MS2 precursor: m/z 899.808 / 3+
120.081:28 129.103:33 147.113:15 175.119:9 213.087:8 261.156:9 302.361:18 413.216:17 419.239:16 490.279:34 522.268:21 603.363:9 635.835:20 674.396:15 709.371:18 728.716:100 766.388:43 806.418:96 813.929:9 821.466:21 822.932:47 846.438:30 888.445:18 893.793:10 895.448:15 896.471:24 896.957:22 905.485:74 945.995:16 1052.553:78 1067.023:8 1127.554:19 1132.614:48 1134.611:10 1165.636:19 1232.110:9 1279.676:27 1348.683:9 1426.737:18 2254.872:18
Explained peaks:
mz,ion
120.081,b_2-H2O++
129.103,y_1-H2O+
147.113,y_1+
261.156,y_2+
522.268,y_4+
635.835,b_12++
709.371,b_13++
766.388,b_14++
806.418,y_7+
813.929,b_15-H2O++
822.932,b_15++
893.793,parent-NH3+++
896.471,b_16++
905.485,y_8+
945.995,b_17++
1052.553,y_9+
1165.636,y_10+
1279.676,y_11+
1426.737,y_12+
Proposed peptide: KQKVEGTEPTTAFNLFVGNLNFNK selected as M+1, fairly high, 90%
Modified residues: none
Explained intensity: 57%
Bonds covered: 9 of 23
Species: Homo sapiens
Order not fixed by the main ion series: K1-A12, G18-L20, N21-F22

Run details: Sample origin: Homo sapiens. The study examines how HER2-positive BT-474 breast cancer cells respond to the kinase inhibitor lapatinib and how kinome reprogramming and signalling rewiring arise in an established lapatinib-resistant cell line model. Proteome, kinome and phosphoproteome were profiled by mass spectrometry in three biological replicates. Recorded for this sample: material: cultured breast cancer cells. Enzymatic digestion was performed using trypsin. Dissociation method: HCD.